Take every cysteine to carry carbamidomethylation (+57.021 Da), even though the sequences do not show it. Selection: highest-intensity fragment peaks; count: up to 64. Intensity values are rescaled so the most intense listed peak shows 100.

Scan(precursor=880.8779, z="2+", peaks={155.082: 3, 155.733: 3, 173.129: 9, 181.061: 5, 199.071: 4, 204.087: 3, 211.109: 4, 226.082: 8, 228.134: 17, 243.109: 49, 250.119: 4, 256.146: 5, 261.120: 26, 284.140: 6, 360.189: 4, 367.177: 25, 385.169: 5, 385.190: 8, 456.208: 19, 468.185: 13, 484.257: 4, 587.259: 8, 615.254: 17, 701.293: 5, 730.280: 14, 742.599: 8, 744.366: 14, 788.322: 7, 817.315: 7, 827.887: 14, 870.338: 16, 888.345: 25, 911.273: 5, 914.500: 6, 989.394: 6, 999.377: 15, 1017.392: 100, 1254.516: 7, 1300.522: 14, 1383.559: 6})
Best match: GGDTHFDSAEPWTVQN - 0.99
Elemental formula: C76H105N21O28
Calculated monoisotopic mass: 1759.7438 Da
Error: -1.4 ppm
Share of listed intensity explained: 79%
Bonds covered: 9 of 15
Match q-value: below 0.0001
Protein match: Matrix metalloproteinase-14 (Mmp14, P53690)
Location: 210-225
Organism: Mus musculus
Neutral mass: 1759.741 Da
Peak assignments: {"1017.392": "b10", "243.109": "y2-H2O", "261.120": "y2", "367.177": "int(PWT-H2O)", "888.345": "b9", "615.254": "b6", "228.134": "int(VQ)", "870.338": "b9-H2O", "999.377": "b10-H2O", "744.366": "y6", "1300.522": "b12", "730.280": "b7", "468.185": "b5", "385.190": "int(PWT)", "587.259": "a6", "817.315": "b8", "989.394": "a10", "1383.559": "b13-H2O", "284.140": "int(PW)", "256.146": "int(PW-CO)", "701.293": "b13++", "385.169": "int(SAEP)", "484.257": "int(PWTV)", "360.189": "y3"}

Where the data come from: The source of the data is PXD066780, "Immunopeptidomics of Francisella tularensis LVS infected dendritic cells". There was no protease digestion in this experiment. Instrument: Q Exactive.